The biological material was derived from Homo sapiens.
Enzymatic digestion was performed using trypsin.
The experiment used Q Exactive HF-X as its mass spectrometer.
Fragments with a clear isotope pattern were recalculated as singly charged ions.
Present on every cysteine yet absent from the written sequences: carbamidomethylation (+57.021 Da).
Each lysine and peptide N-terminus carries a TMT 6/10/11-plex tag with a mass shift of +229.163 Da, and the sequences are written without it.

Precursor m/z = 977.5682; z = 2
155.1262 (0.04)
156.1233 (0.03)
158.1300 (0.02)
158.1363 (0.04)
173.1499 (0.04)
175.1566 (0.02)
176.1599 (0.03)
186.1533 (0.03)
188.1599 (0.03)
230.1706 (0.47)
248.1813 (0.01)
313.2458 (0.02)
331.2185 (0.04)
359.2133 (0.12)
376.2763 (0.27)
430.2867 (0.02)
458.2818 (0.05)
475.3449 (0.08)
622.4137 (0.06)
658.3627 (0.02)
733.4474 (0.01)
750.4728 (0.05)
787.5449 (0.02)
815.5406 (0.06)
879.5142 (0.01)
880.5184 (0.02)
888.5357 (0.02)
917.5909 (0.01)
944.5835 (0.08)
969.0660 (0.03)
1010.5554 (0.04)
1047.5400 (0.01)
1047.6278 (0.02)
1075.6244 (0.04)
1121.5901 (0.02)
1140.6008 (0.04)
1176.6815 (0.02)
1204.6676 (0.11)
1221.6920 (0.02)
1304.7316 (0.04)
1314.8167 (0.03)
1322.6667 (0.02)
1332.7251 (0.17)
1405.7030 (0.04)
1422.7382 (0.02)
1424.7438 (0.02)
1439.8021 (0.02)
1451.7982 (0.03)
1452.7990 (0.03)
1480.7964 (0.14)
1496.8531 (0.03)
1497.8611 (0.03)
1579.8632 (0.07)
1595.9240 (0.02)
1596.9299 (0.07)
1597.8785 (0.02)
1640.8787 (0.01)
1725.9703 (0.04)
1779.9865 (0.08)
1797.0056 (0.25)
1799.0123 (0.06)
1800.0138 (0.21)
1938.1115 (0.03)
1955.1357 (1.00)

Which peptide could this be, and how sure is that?
EVKEMEQFVK
Conf.: 99%

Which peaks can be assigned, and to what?
y1 (376.28); y2 (475.34); y3 (622.41); y4 (750.47); y5 (879.51); y6 (1010.56); y8 (1496.85); y9 (1595.92); b1 (359.21); b2 (458.28); b3 (815.54); b4 (944.58); b5 (1075.62); b6 (1204.67); b7 (1332.73); y4-NH3 (733.45); y7-H2O (1121.59); a1 (331.22); a2 (430.29); a3 (787.54); a5 (1047.63); a7 (1304.73); tag ion (230.17); y8 isotope (1497.86)